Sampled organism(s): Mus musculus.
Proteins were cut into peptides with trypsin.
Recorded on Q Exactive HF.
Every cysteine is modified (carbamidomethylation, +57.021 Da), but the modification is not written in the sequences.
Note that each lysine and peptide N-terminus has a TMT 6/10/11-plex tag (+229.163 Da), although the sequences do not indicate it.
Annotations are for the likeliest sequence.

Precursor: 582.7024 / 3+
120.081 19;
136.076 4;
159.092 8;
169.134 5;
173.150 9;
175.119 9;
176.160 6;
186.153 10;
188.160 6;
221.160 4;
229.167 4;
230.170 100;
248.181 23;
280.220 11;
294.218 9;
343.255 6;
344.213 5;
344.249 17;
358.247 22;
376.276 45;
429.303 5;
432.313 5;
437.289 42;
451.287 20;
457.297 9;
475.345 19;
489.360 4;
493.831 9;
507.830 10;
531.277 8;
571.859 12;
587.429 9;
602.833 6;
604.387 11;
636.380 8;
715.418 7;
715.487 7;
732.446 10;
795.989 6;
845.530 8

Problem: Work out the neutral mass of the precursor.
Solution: The expression (m/z − 1.00728) × 3 evaluates to 1745.085 Da.

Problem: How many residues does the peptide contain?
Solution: Its length is 8 residues.

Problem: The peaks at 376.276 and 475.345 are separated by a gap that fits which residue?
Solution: The residue matching the gap of 99.069 is valine (V), residue mass 99.068.

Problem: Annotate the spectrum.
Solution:
m/z 376.276: y1
m/z 475.345: y2
m/z 604.387: y3
m/z 732.446: y4
m/z 845.530: y5
m/z 587.429: b1
m/z 294.218: b1(2+)
m/z 715.487: b2
m/z 358.247: b2(2+)
m/z 451.287: b3(2+)
m/z 507.830: b4(2+)
m/z 571.859: b5(2+)
m/z 636.380: b6(2+)
m/z 715.418: y4-NH3
m/z 159.092: imm. W
m/z 230.170: intact tag

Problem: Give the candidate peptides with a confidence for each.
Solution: KQWLQEVK
Probability correct: 99%

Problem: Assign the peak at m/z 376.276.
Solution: Assignment for m/z 376.276: y1, i.e. the last residue (K), charge 1+.

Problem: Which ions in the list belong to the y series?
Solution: y1, y2, y3, y4 and y5.

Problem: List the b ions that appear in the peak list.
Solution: b1, b2, b3, b4, b5 and b6.